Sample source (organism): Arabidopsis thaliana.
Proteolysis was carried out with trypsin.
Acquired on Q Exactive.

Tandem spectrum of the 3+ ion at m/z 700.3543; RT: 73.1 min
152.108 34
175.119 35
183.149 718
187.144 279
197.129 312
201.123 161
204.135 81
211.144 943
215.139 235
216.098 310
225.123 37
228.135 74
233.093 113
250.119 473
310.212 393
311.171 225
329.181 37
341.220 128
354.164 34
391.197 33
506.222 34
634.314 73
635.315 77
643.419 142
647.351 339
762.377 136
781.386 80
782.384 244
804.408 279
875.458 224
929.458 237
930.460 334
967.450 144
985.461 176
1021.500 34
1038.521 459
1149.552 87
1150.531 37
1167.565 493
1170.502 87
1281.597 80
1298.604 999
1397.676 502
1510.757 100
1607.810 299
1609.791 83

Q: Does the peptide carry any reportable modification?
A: Nope.

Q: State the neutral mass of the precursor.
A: 2098.041 Da [(m/z − 1.00728) × 3].

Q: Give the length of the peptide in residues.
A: Residue count: 17.

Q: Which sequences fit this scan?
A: LTNYPLVMEYLDRETNK, 99%

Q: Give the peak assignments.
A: 1298.60: y10 | 211.14: internal PL | 183.15: internal PL-CO | 1397.68: y11 | 1167.57: y9 | 1038.52: y8 | 310.21: internal PLV | 647.35: y5 | 197.13: b2-H2O | 216.10: internal TN | 1607.81: y13 | 187.14: a2 | 804.41: y13 2+ | 215.14: b2 | 311.17: b3-H2O | 875.46: y7 | 762.38: y6 | 1510.76: y12 | 1149.55: y9-H2O | 329.18: b3 | 1150.53: y9-NH3 | 1021.50: y8-NH3

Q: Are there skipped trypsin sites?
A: 1 altogether: after R13.

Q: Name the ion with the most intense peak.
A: m/z 1298.604 is labelled y10, which refers to the last 10 residues (MEYLDRETNK), charge 1+.